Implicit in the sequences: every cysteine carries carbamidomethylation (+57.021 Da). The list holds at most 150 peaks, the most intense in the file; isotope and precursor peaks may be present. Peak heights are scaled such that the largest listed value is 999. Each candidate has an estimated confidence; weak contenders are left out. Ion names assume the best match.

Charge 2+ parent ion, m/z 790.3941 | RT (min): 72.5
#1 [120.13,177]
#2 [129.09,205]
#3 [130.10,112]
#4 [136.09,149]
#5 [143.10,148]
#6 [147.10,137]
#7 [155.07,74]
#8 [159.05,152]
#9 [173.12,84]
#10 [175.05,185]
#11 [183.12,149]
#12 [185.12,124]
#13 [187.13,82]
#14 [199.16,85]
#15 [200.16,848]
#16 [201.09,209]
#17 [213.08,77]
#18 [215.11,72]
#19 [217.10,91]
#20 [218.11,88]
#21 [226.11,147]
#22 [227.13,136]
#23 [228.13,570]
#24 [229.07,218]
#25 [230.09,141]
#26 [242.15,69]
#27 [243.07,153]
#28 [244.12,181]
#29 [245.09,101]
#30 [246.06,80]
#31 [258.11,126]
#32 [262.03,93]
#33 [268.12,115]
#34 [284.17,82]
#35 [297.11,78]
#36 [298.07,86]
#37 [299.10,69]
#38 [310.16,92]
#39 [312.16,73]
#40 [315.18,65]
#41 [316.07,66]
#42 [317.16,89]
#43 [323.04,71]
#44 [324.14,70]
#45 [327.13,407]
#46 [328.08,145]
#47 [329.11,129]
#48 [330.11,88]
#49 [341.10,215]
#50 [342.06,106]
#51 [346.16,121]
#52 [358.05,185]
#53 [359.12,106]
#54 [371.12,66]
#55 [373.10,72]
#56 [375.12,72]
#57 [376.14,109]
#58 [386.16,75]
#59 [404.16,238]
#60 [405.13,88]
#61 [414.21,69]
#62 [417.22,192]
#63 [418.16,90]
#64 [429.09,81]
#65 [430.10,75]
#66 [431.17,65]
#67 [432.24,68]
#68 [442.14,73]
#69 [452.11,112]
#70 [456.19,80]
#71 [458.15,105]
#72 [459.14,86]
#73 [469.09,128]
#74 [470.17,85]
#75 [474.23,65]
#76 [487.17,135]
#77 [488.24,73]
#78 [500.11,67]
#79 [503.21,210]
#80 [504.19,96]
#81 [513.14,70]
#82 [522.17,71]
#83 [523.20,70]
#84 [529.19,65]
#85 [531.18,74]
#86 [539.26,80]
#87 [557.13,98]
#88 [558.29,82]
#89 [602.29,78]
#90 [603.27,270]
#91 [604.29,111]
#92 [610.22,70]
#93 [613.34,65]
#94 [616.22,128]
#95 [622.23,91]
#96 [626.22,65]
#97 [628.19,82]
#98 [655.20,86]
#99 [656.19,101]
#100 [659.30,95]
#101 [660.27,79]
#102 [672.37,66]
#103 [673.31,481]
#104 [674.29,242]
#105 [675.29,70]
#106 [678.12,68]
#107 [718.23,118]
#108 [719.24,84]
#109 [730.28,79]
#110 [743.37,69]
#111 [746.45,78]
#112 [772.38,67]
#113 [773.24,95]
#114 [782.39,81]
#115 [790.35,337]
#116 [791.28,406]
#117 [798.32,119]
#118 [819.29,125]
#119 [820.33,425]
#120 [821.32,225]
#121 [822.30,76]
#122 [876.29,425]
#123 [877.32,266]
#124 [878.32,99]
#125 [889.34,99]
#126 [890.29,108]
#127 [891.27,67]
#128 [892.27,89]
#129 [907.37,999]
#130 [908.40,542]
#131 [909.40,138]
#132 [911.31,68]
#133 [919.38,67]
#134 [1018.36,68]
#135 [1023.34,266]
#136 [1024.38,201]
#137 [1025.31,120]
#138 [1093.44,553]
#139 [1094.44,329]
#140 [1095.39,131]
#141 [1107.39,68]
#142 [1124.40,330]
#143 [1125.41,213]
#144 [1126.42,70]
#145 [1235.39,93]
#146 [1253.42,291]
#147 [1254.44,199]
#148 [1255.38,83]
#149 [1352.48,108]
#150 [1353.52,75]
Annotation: [(200.16, "a(2) or y(2)-H2O"), (228.13, "b(2)"), (876.29, "y(8)"), (327.13, "b(3)"), (1124.40, "y(10)"), (1253.42, "y(11)"), (603.27, "y(5)"), (877.32, "y(8) iso1"), (1023.34, "y(9)"), (1125.41, "y(10) iso1"), (1024.38, "y(9) iso1"), (1254.44, "y(11) iso1"), (417.22, "y(4)"), (159.05, "imm(W)"), (147.10, "y(1)"), (819.29, "y(7)"), (346.16, "y(3)"), (718.23, "y(6)"), (604.29, "y(5) iso1"), (1352.48, "y(12)"), (557.13, "b(5)"), (310.16, "b(3)-NH3"), (456.19, "b(4)"), (539.26, "b(5)-H2O"), (1353.52, "y(12) iso1"), (743.37, "b(7)-H2O"), (1107.39, "y(10)-NH3"), (529.19, "a(5)")]
Proposed sequence: NLVETFGTDWAQAK 0.99
Mods: none; Elemental formula: C71H106N18O23; Mass error: +3.7 ppm; Cleavages seen: 11 of 13; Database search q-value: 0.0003; Protein match: Phosphatase PP2A regulatory subunit A/Splicing factor 3B subunit 1-like HEAT repeat domain-containing protein (A0A913Y220); Observed mass: 1578.774 Da; Residues the ladder does not order: N1-L2, Q12-A13

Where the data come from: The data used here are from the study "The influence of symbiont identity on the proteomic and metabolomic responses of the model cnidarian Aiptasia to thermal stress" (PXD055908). This sample is of Exaiptasia diaphana origin. Recorded for this sample: material: host tissue fraction (symbionts removed). Proteolytic enzyme: trypsin. How were the spectra acquired? On Orbitrap Fusion Lumos, using HCD. Expect fragment mass errors of up to 0.5 m/z.